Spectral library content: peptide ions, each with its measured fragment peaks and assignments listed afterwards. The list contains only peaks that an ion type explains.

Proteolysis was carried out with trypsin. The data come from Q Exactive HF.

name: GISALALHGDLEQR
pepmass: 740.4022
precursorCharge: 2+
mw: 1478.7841
mz: [101.071, 110.071, 143.117, 159.076, 171.112, 175.118, 240.133, 258.144, 303.176, 311.171, 329.180, 427.708, 513.302, 545.305, 717.346, 854.407, 935.489, 967.492, 1038.526]
y: [24, 51, 31, 25, 24, 63, 36, 28, 33, 41, 29, 27, 24, 51, 100, 96, 30, 49, 64]
ion: ["Imm-Q", "Imm-H", "a2", "internal SA", "b2", "y1", "b3-18", "b3", "y2", "b4-18", "b4", "y7^2", "b6", "y4", "y6", "y7", "b10", "y8", "y9"]
Chance of being right: 0.99

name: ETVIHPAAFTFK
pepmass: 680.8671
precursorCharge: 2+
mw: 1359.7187
mz: [110.071, 120.080, 129.102, 130.086, 147.112, 213.086, 223.154, 231.096, 235.119, 240.133, 251.149, 294.181, 312.154, 330.165, 395.228, 459.743, 488.246, 552.314, 562.300, 580.308, 613.333, 671.864, 684.369, 781.422, 900.469, 918.480, 1031.556, 1049.531]
y: [72, 40, 31, 17, 24, 30, 7, 14, 8, 9, 14, 16, 45, 26, 12, 12, 8, 11, 10, 17, 11, 9, 11, 100, 16, 26, 11, 7]
ion: ["Imm-H", "Imm-F", "y1-18", "y1-17", "y1", "b2-18", "internal IH-28", "b2", "internal HP", "internal PAA", "internal IH", "y2", "b3-18", "b3", "y3", "y8^2", "internal PAAFT", "a5", "b5-18", "b5", "y5", "p-18^2", "y6", "y7", "y8-18", "y8", "y9", "b10-18"]
Chance of being right: 0.99